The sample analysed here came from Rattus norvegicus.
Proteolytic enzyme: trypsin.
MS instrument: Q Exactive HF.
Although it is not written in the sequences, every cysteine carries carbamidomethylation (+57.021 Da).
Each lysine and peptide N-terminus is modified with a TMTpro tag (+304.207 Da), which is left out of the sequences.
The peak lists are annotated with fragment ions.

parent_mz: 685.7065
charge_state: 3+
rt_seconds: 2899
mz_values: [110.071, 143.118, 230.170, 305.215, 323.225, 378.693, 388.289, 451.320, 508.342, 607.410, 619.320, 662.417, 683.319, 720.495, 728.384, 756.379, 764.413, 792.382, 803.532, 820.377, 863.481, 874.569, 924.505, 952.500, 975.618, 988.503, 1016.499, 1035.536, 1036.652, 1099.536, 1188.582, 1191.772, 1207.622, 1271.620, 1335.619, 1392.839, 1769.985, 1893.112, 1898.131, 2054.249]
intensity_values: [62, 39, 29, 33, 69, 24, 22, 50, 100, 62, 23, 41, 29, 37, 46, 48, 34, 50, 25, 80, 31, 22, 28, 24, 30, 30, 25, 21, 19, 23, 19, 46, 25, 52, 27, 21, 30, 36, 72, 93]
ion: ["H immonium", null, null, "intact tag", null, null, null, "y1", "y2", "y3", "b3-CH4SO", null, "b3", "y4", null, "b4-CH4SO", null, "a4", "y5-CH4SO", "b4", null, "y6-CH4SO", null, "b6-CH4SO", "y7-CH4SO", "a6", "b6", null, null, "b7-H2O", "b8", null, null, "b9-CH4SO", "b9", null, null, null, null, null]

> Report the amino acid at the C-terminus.
K (lysine).

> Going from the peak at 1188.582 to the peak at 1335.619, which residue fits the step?
Peak-to-peak difference 147.037; matches methionine (M) with oxidation, residue mass 147.035.

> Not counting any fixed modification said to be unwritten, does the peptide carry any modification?
Yes. The peptide carries the following: oxidation on M3 and oxidation on M9.

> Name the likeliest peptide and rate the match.
1) ACM(ox)HPVTAM(ox)LVGK [99%]

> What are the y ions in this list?
y1, y2, y3 and y4.

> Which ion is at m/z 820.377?
What appears at m/z 820.377 is b4, namely the first 4 residues (ACMH), charge 1+.

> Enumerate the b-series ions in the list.
b3, b4, b6, b8 and b9.